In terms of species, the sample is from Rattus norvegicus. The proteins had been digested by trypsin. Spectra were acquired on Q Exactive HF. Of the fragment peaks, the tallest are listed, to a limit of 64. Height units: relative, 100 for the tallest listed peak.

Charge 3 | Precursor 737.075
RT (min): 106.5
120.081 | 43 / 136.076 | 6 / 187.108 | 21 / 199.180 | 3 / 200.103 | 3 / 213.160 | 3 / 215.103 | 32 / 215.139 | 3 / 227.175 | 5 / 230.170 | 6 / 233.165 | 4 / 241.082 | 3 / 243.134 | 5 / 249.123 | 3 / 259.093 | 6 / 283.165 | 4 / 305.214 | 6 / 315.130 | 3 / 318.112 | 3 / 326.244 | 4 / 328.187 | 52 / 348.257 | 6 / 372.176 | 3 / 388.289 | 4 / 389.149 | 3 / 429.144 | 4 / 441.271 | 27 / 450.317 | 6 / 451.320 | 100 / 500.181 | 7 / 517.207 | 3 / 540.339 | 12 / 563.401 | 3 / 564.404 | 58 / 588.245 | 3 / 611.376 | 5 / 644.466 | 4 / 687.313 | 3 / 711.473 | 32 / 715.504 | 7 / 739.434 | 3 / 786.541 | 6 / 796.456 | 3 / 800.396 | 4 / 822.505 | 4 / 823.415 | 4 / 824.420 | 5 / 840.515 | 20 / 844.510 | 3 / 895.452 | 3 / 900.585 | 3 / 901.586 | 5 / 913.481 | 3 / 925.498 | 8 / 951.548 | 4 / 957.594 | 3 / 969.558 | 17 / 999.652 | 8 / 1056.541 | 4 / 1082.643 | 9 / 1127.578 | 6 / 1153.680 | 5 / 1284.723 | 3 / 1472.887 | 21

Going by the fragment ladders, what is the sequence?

The neutral mass of the precursor (m/z 737.075, 3+) is 2208.203 Da.

In the y series, reading runs from the C-terminus and begins at water plus a proton (19.018):
y1 451.320: +432.302 = K(+304.21)
y2 564.404: +113.084 = L/I
y3 711.473: +147.069 = F
y4 840.515: +129.042 = E
y5 969.558: +129.043 = E
y6 1082.643: +113.085 = L/I
y7 1153.680: +71.037 = A
y8 1284.723: +131.043 = M
What remains between the final y ion and the whole peptide (MH+)? 924.49 = a gap (residues unknown)

b series read N-terminus first; origin at a proton (1.007):
b2 215.103: +214.096 = a gap consistent with D + V
b3 328.187: +113.084 = L/I
b4 441.271: +113.084 = L/I
b5 540.339: +99.068 = V
b6 611.376: +71.037 = A
b7 739.434: +128.058 = Q
b8 796.456: +57.022 = G
b9 925.498: +129.042 = E
b10 1056.541: +131.043 = M
b11 1127.578: +71.037 = A

Result: [214.096 Da]LLVAQGEMALEEFLK[TMTpro], incomplete where a mass is shown. I and L are not distinguished.

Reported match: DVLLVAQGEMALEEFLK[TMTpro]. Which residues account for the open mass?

Gap 214.096 -> DV (214.095)
The whole peptide comes to 2208.204 Da, against 2208.203 measured.

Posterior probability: 99%
Ions assigned: [(120.081, "imm F"), (187.108, "a2"), (199.180, "LL-28 internal"), (200.103, "AQ internal"), (213.160, "VL internal"), (215.103, "b2"), (215.139, "LE-28 internal"), (227.175, "LL internal"), (241.082, "EE-18 internal"), (243.134, "LE internal"), (259.093, "EE internal"), (305.214, "whole tag"), (315.130, "QGE internal"), (318.112, "GEM internal"), (326.244, "VLL internal"), (328.187, "b3"), (372.176, "LEE internal"), (389.149, "GEMA internal"), (441.271, "b4"), (451.320, "y1"), (540.339, "b5"), (564.404, "y2"), (611.376, "b6"), (711.473, "y3"), (739.434, "b7"), (796.456, "b8"), (822.505, "y4-18"), (840.515, "y4"), (925.498, "b9"), (951.548, "y5-18"), (969.558, "y5"), (1056.541, "b10"), (1082.643, "y6"), (1127.578, "b11"), (1153.680, "y7"), (1284.723, "y8")]